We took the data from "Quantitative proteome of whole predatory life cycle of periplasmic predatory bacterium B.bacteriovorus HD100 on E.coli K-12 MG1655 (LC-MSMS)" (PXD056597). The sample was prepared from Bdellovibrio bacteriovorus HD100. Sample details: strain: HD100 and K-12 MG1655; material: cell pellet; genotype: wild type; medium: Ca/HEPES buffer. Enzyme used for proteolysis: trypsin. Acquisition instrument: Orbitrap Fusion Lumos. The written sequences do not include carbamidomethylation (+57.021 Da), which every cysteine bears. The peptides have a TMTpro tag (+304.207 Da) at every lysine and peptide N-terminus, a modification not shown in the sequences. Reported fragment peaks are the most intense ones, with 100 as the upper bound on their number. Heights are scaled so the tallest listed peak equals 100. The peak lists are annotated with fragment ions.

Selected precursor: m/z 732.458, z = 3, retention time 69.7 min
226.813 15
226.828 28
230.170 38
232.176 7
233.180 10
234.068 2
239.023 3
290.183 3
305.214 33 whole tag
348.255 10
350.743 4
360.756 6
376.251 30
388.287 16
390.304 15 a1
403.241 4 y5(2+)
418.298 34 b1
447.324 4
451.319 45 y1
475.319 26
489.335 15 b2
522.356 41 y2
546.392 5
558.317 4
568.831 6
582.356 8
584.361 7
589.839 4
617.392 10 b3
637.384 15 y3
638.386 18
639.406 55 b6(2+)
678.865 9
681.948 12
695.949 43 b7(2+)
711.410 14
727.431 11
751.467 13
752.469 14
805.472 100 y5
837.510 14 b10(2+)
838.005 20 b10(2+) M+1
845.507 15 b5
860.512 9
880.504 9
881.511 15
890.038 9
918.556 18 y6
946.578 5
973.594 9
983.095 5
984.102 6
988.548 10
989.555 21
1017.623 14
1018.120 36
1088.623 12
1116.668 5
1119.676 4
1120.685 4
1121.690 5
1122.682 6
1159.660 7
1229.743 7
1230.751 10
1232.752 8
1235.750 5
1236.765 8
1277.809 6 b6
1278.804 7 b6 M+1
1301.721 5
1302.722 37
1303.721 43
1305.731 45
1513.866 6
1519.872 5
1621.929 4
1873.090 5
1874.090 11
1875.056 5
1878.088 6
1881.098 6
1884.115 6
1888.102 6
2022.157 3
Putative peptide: IAQDLKLPADAK - confident
Modifications: only the fixed ones | Molecular formula: C81[13C]21H174N18[15N]6O27 | Calculated monoisotopic mass: 2194.3507 Da | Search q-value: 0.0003 | Protein: Aspartokinase (lysC, Q6MRF3) | Residues: 76-87 | Observed mass: 2194.352 Da